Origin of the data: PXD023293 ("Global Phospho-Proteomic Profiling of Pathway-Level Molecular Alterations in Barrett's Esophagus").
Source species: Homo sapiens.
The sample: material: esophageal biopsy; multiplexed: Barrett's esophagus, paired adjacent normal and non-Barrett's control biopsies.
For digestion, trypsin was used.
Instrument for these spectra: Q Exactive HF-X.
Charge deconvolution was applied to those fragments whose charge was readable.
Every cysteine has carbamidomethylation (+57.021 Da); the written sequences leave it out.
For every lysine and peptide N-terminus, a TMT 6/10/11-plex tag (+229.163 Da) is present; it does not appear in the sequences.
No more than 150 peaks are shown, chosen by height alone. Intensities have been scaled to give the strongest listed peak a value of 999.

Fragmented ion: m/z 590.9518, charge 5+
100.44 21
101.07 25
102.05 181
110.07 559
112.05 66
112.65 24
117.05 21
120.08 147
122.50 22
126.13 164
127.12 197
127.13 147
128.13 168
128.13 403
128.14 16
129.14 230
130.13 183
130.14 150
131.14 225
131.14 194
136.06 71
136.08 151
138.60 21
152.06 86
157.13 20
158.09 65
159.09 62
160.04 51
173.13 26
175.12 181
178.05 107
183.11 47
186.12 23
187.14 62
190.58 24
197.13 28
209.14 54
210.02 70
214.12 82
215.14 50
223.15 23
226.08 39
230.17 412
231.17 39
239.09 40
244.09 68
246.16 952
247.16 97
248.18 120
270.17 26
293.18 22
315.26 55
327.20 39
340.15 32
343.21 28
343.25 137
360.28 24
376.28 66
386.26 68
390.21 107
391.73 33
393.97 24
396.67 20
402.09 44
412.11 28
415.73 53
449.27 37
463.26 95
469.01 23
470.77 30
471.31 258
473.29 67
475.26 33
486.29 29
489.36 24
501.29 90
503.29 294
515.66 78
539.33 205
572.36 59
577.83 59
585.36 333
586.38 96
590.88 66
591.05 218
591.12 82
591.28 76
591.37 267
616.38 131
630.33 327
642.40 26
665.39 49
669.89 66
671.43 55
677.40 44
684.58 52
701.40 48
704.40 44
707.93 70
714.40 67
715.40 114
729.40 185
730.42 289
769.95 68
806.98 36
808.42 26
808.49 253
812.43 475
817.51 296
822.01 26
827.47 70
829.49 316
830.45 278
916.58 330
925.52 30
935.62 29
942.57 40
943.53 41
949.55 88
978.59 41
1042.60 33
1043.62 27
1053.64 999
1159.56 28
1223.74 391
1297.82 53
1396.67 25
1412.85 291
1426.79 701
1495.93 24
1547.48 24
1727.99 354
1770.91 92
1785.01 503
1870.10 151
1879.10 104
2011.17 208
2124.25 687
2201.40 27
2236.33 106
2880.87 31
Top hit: LQNEILKDLSDGIHVVKDAR
P(correct): 99%
Modified residues: only the fixed ones | Error: +0.2 ppm | Explained intensity: 56% | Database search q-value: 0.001 | Protein match: Cytoskeleton-associated protein 4 (CKAP4, Q07065) | Protein's organism: Homo sapiens | Order not shown by the fragments: L9-S10, V16-D18
Fragment annotation: y7 at 1053.64, y2 at 246.16, y15 at 2124.25, Imm-H at 110.07, b12 at 1785.01, cleaved tag at 230.17, reporter ion at 128.13, y9 at 1223.74, b11 at 1727.99, b3 at 585.36, y6 at 916.58, y5 at 817.51, b8 at 1412.85, b2 at 471.31, reporter ion at 129.14, reporter ion at 131.14, y14 at 2011.17, reporter ion at 127.12, reporter ion at 131.14, reporter ion at 130.13, y1 at 175.12, Imm-E at 102.05, reporter ion at 128.13, reporter ion at 126.13, reporter ion at 130.14, reporter ion at 127.13, b1 at 343.25, y2 isotope at 247.16, internal LKD at 586.38, b13++ at 949.55, y12++ at 769.95, internal NE at 244.09, b4 at 714.40, internal KD at 473.29, y10++ at 669.89, y1-NH3 at 158.09, internal VKD at 572.36, a1 at 315.26, internal VVKD at 671.43, b7 at 1297.82, y11-H2O++ at 704.40, internal NE-H2O at 226.08, cleaved tag isotope at 231.17, b10++ at 806.98, Imm-Q at 101.07, reporter ion at 128.14